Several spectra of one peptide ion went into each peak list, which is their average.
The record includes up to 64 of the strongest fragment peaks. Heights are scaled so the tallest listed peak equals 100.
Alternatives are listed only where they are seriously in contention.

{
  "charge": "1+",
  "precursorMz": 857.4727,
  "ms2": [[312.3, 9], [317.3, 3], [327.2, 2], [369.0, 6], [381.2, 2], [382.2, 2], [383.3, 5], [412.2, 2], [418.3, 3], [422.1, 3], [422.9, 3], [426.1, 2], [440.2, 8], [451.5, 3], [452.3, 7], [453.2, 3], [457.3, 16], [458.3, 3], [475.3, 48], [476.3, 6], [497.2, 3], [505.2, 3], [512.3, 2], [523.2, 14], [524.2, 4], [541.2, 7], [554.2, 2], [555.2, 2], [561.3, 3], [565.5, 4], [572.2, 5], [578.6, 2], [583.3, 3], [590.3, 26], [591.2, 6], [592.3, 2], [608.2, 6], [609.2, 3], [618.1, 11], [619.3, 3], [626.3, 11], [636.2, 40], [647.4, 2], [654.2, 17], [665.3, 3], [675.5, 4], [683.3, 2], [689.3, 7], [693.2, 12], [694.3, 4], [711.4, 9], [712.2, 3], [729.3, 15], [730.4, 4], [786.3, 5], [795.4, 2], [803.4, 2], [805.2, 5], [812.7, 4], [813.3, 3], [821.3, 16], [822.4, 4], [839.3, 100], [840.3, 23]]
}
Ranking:
  APVDGTIGK: 99%
Modified residues: none
Chemical formula: C37H64N10O13
Taxon: Escherichia coli
Marked peaks: 475.3: y5+ | 590.3: y6+ | 440.2: b5+ | 654.2: b7+ | 711.4: b8+ | 457.3: y5-H2O+ | 523.2: b6-H2O+ | 636.2: b7-H2O+ | 693.2: b8-H2O+ | 626.3: a7+ | 839.3: precursor-H2O+ | 458.3: y5-H2O+ 13C | 476.3: y5+ 13C | 524.2: b6-H2O+ 13C | 591.2: y6+ 13C | 694.3: b8-H2O+ 13C

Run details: The biological source of the sample is Escherichia coli. Fragmentation was carried out by CID. Fragments were measured at unit resolution, so match them within 0.5 m/z.